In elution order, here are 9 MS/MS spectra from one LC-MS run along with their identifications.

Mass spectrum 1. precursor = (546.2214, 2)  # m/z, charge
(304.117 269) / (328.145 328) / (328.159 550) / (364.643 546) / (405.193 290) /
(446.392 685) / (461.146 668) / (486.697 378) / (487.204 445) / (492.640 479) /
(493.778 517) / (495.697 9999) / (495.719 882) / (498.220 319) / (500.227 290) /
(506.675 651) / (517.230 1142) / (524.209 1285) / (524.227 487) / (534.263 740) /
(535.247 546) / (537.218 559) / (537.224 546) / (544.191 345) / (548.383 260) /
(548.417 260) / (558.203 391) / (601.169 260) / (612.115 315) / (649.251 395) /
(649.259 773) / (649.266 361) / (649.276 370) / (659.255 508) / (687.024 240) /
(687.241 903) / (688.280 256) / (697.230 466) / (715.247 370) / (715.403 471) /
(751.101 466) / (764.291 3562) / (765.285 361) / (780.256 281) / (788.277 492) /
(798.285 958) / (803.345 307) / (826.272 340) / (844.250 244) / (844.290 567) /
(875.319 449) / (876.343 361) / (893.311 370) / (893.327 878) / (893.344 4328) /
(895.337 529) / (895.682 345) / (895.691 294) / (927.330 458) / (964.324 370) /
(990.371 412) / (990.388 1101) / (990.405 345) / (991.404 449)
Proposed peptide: TPEDDEEEK (confident)
Molecular formula: C43H66N10O23 | Error: -1.8 ppm | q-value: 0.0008
Labelled peaks:
y(3)	405.193
y(5)	649.266
y(6)	764.291
y(7)	893.344
y(8)	990.388
y(8)^2	495.697
b(3)	328.145
b(5)	558.203
b(6)	687.241
y(7)-H2O	875.319
y(8)-H2O^2	486.697
b(7)-H2O	798.285
b(8)-H2O	927.330
precursor-H2O^2	537.218

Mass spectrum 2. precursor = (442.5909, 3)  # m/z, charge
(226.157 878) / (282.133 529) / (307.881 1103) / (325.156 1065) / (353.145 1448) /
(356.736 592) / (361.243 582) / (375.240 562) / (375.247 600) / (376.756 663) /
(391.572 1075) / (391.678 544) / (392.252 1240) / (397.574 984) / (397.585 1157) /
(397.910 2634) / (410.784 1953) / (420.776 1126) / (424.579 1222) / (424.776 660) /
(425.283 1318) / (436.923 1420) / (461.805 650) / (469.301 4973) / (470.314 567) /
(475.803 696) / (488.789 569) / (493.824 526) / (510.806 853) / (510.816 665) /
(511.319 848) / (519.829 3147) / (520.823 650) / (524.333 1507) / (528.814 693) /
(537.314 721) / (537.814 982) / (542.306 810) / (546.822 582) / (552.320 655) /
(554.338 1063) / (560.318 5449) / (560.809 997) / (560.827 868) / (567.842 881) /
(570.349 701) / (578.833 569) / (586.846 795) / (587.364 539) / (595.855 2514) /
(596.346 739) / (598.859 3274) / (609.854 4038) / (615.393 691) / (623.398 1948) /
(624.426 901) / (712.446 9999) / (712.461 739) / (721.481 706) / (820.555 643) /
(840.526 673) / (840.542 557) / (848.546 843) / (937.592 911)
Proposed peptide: EGTTPKPKRAAVA (confident)
Molecular formula: C57H100N18O18 | Error: +3.4 ppm | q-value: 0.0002
Labelled peaks:
y(6)	615.393
y(7)	712.446
y(8)	840.542
y(8)^2	420.776
y(9)	937.592
y(9)^2	469.301
y(10)^2	519.829
y(11)^2	570.349
y(12)^2	598.859
y(10)-H2O^2	510.816
b(11)-H2O^2	560.318
b(11)-NH3^2	560.809
b(12)-H2O^2	609.854
internal PK	226.157
internal PKRAA	524.333
internal PKRAAV	623.398
y(10)-H2O^2 13C	511.319

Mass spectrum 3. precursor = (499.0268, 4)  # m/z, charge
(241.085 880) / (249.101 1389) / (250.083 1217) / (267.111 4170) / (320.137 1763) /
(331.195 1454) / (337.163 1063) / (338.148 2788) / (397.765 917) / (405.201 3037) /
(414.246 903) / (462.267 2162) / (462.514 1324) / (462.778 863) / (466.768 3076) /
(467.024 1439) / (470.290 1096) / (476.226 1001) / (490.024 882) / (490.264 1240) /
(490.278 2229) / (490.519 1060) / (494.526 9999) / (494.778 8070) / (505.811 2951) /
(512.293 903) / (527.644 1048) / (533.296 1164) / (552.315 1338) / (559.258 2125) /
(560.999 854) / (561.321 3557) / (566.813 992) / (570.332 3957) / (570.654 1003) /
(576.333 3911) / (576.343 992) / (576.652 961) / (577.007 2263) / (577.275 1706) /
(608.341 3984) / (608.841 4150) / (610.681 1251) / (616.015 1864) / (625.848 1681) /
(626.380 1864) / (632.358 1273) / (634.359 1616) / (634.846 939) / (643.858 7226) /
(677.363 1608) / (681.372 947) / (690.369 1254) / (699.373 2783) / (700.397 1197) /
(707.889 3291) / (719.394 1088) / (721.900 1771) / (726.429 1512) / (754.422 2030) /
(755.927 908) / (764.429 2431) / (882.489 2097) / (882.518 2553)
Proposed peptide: EHAKLQASVRGPSVKKEE (confident)
Molecular formula: C85H145N27O28 | Error: +1.4 ppm | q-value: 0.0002
Labelled peaks:
y(3)	405.201
y(4)	533.296
y(5)	632.358
y(6)	719.394
y(11)^2	608.341
y(12)^2	643.858
y(13)^2	707.889
y(14)^2	764.429
y(16)^3	576.333
y(17)^4	466.768
b(2)	267.111
b(3)	338.148
b(13)^2	681.372
b(17)^3	616.015
y(12)-H2O^2	634.846
y(13)-NH3^2	699.373
y(14)-NH3^2	755.927
b(2)-H2O	249.101
b(3)-H2O	320.137
b(5)-H2O	561.321
b(6)-NH3	690.369
b(14)-H2O^2	721.900
precursor-H2O^4	494.526
precursor-NH3^4	494.778
internal ASVR	414.246
y(11)^2 13C	608.841

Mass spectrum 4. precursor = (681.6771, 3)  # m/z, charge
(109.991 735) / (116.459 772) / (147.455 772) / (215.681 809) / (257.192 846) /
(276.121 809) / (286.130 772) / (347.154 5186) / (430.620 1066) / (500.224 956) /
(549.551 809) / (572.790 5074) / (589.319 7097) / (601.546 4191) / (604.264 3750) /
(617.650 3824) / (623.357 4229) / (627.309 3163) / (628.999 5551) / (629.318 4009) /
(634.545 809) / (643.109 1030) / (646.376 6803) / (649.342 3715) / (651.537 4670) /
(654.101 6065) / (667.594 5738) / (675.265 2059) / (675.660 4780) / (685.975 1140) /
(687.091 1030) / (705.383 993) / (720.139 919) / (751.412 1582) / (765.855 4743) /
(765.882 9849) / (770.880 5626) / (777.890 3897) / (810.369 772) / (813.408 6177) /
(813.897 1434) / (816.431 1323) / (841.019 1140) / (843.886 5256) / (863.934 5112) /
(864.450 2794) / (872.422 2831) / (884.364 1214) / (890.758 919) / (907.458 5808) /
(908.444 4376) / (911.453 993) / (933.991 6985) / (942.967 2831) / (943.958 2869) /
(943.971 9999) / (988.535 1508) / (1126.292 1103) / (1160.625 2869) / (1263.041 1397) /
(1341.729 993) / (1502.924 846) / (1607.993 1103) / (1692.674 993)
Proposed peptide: SAASTASKGEDLSSQHEPLK (fairly confident)
Molecular formula: C84H139N25O34 | Error: +8.7 ppm | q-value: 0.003
Labelled peaks:
y(5)	623.357
y(6)	751.412
y(14)^2	777.890
y(15)^2	813.408
y(16)^2	863.934
y(17)^2	907.458
y(18)^2	942.967
b(17)^2	843.886
y(8)-NH3	908.444
b(10)-H2O	872.422
precursor-H2O^3	675.660
internal STAS	347.154

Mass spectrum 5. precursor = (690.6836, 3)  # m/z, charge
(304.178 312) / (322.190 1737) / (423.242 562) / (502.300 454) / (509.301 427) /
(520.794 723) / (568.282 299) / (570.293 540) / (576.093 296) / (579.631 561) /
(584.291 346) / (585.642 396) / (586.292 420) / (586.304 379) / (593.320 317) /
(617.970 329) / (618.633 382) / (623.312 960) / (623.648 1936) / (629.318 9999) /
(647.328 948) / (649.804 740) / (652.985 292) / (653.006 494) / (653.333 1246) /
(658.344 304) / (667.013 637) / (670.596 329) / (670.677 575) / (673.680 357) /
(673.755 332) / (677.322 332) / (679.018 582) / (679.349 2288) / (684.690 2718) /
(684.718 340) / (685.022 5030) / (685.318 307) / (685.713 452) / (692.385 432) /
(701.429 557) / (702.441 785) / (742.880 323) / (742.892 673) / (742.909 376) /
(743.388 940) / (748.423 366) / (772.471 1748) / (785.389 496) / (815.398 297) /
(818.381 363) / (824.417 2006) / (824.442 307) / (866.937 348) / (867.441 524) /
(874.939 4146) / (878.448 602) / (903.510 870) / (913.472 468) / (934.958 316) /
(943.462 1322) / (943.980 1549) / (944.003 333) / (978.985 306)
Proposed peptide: AIHTYTQAGSHMAAKGKANL (fairly confident)
Molecular formula: C89H144N28O27S | Error: -9.0 ppm | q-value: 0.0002
Labelled peaks:
y(5)	502.300
y(7)	701.429
y(8)	772.471
y(9)	903.510
y(10)^2	520.794
y(15)^2	742.880
y(16)^2	824.417
y(17)^2	874.939
y(18)^3	629.318
y(19)^3	667.013
b(3)	322.190
b(4)	423.242
b(5)	586.304
b(7)	815.398
b(9)	943.462
b(11)^2	584.291
b(12)^2	649.804
b(13)^2	685.318
y(18)-NH3^2	934.958
b(3)-H2O	304.178
b(5)-H2O	568.282
precursor-H2O^3	684.690
precursor-NH3^3	685.022

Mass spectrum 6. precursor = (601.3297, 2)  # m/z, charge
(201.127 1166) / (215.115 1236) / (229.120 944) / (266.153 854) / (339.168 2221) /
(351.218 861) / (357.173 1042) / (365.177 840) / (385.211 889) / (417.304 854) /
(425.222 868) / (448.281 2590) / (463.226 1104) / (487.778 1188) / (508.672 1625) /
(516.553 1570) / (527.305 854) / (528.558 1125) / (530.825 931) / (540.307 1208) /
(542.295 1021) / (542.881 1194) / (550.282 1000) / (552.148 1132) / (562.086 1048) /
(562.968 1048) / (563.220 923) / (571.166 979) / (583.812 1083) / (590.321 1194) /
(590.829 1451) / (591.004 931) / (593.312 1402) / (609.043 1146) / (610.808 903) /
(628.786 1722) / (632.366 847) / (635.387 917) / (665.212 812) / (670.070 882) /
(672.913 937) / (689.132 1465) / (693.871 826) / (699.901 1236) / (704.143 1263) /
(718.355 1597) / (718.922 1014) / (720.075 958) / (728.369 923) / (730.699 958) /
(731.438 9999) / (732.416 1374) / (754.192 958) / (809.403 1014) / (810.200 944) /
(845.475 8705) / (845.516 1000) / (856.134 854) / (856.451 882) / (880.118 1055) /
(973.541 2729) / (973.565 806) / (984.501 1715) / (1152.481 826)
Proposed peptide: EVQNPSVTSKI (fairly confident)
Molecular formula: C51H88N14O19 | Error: +8.2 ppm | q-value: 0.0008
Labelled peaks:
y(4)	448.281
y(7)	731.438
y(8)	845.475
y(9)	973.541
b(2)	229.120
b(3)-H2O	339.168
a(2)	201.127
internal PSVT	385.211

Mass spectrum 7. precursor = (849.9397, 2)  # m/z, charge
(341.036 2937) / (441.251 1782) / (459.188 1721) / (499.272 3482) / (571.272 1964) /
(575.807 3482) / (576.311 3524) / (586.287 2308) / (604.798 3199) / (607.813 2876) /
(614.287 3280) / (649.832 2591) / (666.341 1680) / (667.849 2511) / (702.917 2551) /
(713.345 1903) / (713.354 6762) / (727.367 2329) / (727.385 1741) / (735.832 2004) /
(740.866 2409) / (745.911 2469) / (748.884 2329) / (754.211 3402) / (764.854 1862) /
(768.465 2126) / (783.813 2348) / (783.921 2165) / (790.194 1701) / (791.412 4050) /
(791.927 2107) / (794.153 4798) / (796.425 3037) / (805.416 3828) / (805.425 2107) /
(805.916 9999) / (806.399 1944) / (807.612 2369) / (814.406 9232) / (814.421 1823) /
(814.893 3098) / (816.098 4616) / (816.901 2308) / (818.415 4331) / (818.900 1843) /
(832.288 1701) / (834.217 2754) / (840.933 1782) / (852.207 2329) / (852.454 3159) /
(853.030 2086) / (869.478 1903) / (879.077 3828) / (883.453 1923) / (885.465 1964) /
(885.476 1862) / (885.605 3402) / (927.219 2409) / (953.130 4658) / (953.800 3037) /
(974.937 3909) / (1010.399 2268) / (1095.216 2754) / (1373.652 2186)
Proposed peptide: [Acetyl]-SGRVGDLSPKQEEALA (fairly confident)
Molecular formula: C71H119N21O27 | Error: +3.8 ppm | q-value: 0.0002
Labelled peaks:
y(8)	885.465
b(5)	499.272
b(6)	614.287
b(7)	727.367
b(8)	814.406
b(13)^2	713.354
b(14)^2	748.884
b(15)^2	805.416
b(11)-NH3^2	575.807
precursor-H2O^2	840.933
b(11)-NH3^2 13C	576.311

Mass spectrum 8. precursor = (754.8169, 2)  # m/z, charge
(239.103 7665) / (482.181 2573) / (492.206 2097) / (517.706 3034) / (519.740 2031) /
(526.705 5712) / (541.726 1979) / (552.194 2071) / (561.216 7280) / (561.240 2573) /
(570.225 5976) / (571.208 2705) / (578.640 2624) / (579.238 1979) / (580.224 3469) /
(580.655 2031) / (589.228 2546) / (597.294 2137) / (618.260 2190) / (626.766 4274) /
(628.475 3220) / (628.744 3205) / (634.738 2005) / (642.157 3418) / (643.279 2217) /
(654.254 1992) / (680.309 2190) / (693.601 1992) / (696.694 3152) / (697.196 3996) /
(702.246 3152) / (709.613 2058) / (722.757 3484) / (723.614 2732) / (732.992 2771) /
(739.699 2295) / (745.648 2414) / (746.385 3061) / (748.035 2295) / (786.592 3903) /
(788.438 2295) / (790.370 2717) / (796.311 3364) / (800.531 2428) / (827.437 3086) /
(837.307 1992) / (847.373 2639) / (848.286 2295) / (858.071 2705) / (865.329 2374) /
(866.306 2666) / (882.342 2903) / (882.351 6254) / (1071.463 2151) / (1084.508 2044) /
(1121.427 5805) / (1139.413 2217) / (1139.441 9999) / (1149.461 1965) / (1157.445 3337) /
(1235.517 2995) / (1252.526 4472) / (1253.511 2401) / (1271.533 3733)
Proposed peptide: STNNGNMYTSSLYG (fairly confident)
Molecular formula: C62H93N17O25S | Error: -3.8 ppm | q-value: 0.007
Labelled peaks:
y(2)	239.103
y(7)	790.370
b(8)	882.342
b(11)	1157.445
b(6)-H2O	570.225
b(6)-NH3	571.208
b(7)-NH3	702.246
b(8)-NH3	865.329
b(11)-H2O	1139.441
b(12)-H2O	1252.526
b(12)-NH3	1253.511

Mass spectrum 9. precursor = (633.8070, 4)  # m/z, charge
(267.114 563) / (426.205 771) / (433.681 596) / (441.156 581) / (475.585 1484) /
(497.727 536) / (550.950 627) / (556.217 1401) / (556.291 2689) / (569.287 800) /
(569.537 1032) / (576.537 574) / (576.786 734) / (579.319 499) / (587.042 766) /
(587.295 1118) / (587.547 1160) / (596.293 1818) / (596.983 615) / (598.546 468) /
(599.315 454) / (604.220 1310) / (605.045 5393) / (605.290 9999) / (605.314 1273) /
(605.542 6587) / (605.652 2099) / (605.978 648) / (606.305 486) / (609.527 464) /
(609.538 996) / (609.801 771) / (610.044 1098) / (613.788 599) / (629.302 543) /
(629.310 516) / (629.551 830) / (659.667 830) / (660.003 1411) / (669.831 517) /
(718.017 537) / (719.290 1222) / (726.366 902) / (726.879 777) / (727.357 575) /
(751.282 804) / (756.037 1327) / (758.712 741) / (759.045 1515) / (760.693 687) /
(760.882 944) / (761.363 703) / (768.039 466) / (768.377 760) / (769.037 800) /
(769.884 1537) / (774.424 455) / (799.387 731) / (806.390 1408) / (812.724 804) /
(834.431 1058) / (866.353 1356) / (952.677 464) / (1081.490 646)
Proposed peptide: HETETPRPKDFLSKFYMGHDP (confident)
Molecular formula: C114H166N30O34S | Error: +3.4 ppm | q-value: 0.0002
Labelled peaks:
y(5)	556.217
y(6)	719.290
y(7)	866.353
y(7)^2	433.681
y(8)^2	497.727
y(9)	1081.490
y(19)^3	756.037
b(2)	267.114
b(7)^2	426.205
b(10)^2	596.293
b(11)^2	669.831
b(12)^2	726.366
b(13)^2	769.884
b(14)^3	556.291
b(15)^3	605.314
b(16)^3	659.667
b(19)^3	768.039
b(20)^3	806.390
b(10)-H2O^2	587.295
b(13)-H2O^2	760.882
b(13)-NH3^2	761.363
precursor-H2O^4	629.302
precursor-NH3^4	629.551
internal MGHD	441.156
b(15)^3 13C	605.652
b(16)^3 13C	660.003
b(19)^3 13C	768.377

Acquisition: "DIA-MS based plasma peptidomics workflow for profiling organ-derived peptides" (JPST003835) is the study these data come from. Derived from Mus musculus. Sample conditions: material: liver; extract: endogenous peptide extract. The samples were not digested with a protease. Acquisition instrument: timsTOF HT.